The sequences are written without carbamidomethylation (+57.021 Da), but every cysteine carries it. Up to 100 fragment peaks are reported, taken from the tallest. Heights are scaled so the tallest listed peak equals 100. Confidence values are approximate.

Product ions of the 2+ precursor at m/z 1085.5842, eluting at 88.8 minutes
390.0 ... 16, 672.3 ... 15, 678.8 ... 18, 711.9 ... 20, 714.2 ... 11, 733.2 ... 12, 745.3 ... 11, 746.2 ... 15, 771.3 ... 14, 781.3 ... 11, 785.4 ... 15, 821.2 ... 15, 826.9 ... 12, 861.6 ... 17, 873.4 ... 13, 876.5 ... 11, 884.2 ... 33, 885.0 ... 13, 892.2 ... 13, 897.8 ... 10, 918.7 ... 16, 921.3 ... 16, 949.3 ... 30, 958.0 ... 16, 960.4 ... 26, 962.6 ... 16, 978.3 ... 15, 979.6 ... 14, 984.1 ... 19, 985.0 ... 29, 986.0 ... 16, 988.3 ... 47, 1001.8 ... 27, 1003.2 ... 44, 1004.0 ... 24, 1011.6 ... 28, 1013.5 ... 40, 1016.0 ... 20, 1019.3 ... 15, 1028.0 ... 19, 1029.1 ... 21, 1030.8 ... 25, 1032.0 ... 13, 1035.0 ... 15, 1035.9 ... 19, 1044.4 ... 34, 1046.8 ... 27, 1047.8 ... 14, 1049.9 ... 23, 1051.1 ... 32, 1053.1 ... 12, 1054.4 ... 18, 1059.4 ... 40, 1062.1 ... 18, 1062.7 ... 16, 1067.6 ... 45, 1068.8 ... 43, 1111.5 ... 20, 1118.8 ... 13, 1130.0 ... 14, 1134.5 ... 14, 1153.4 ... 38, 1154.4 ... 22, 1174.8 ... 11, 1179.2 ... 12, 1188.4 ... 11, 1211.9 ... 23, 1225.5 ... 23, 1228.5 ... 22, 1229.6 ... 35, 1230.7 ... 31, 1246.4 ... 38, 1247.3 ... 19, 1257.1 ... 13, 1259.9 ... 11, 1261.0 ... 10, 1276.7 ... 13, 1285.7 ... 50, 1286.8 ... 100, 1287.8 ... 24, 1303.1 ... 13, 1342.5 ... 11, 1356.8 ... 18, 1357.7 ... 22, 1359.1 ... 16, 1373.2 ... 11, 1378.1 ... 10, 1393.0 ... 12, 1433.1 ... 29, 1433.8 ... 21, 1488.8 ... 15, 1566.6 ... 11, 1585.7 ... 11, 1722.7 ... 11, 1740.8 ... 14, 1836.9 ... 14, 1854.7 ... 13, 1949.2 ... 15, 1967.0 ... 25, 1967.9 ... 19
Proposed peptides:
#1 ALATEVEGLNIADDVTQLIGK (0.99)
Calculated mass: 2169.1529 Da
Mass error: +0.4 ppm
Peaks accounted for:
m/z 714.2: b7
m/z 771.3: b8
m/z 873.4: y8
m/z 884.2: b9
m/z 958.0: y18 2+
m/z 988.3: y9
m/z 1059.4: y10
m/z 1111.5: b11
m/z 1286.8: y12
m/z 1287.8: y12 iso1
m/z 1585.7: y15
m/z 1722.7: b17-H2O
m/z 1740.8: b17
m/z 1836.9: b18-NH3
m/z 1967.0: b19
m/z 1967.9: b19 iso1

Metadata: For digestion, trypsin was used. Spectra were acquired by CID fragmentation. Low-resolution MS/MS; allow 0.5 m/z on fragment masses.